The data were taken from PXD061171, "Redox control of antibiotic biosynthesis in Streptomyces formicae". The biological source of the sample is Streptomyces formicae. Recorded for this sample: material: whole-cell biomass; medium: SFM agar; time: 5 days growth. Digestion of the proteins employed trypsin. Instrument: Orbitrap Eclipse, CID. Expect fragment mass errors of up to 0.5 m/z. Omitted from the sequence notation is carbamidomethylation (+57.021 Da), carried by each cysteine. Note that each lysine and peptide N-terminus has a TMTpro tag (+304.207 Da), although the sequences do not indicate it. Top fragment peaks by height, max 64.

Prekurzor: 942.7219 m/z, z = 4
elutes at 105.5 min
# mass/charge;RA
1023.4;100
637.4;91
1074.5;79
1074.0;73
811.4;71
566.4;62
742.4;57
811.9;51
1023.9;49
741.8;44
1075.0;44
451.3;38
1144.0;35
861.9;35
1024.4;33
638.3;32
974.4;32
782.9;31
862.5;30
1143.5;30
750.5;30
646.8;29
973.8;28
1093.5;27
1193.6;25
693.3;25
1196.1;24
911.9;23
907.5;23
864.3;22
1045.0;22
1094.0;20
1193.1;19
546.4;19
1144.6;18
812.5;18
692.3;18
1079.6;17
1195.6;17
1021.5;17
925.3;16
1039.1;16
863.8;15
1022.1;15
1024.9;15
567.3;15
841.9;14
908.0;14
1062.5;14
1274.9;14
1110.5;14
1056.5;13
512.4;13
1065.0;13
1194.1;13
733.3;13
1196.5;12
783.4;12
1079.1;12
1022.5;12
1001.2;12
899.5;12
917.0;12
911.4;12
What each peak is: y1 at 451.3; y2 at 566.4; y3 at 637.4; y4 at 750.5; y11 2+ at 782.9; y12 2+ at 811.4; y13 2+ at 861.9; y16 2+ at 1021.5; y17 2+ at 1079.1; y18 2+ at 1144.0; y19 2+ at 1193.1; b4 at 693.3; b9 at 1110.5; b16 2+ at 974.4; b17 2+ at 1023.9; b18 2+ at 1074.5; b20 2+ at 1195.6; b3 or y7 2+ at 546.4; b19-H2O 2+ or b9-NH3 at 1093.5; y2 M+1 at 567.3; y3 M+1 at 638.3
Proposed sequence: AAVM[Oxidation]SDGASCLVEDYGVTGWGETLDLLADK
Reliability: very strong
PTMs: oxidation on M4 | Monoisotopic mass: 3766.8567 Da | Explained intensity: 42% | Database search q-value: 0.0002 | Protein match: Uncharacterized protein (KY5_0694c, A0A291Q287) | Species: Streptomyces formicae | Residues whose order the peaks leave open: A1-M4, S5-S9, C10-L11, Y15-G16, G21-L26